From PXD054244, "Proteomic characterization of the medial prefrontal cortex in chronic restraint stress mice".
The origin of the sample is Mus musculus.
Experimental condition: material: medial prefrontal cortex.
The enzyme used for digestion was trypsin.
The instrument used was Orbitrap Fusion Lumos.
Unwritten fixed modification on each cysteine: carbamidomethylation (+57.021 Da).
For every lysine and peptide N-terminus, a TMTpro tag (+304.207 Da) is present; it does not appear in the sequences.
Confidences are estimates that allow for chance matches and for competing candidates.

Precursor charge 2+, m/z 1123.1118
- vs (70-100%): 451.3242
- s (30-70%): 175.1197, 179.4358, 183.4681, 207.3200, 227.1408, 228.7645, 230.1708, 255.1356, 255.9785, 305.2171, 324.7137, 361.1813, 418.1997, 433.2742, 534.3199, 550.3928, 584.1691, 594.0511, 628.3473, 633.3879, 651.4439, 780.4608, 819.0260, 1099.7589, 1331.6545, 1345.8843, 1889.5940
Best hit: QTVFYMEDYLTVK - confident, 99%
Mods: only the fixed ones
Matched intensity: 36%
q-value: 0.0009
Protein: Protein arginine N-methyltransferase 1 (Prmt1, Q9JIF0)
Protein positions: 314-326
Protein's organism: Mus musculus
Observed mass: 2244.209 Da
Stretches of unproven order: Y5-L10
Ion assignments: y1 at 451.3242 | y2 at 550.3928 | y3 at 651.4439 | b1 at 433.2742 | b2 at 534.3199 | b3 at 633.3879 | b4 at 780.4608 | intact tag at 305.2171